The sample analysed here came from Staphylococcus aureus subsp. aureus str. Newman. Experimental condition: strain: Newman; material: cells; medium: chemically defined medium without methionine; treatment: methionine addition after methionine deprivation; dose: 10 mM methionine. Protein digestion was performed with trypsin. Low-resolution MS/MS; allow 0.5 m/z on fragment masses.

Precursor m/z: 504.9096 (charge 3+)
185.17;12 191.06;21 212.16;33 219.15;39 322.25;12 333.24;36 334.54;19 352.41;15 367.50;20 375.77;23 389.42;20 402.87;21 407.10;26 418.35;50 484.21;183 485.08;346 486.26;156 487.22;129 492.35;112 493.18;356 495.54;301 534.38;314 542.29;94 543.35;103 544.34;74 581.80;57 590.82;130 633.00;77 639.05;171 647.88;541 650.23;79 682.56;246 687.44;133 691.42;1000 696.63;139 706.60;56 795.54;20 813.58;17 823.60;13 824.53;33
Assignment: MSNLGFEHTGFHK(+8), 99%
Modified residues: a heavy SILAC label on K13
Elemental formula: C61[13C]6H97N17[15N]2O19S
Theoretical neutral mass: 1511.7071 Da
Precursor error: -0.1 ppm
Intensity explained: 50%
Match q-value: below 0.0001
Residues the ladder does not order: G5-F6, E7-K13
Assigned peaks: 691.42 -> y(12)^2 | 647.88 -> y(11)^2 | 534.38 -> y(9)^2 | 682.56 -> y(12)-18^2 | 639.05 -> y(11)-18^2 | 590.82 -> y(10)^2 | 650.23 -> b(6) | 418.35 -> a(4) | 219.15 -> b(2) | 333.24 -> b(3) | 191.06 -> a(2)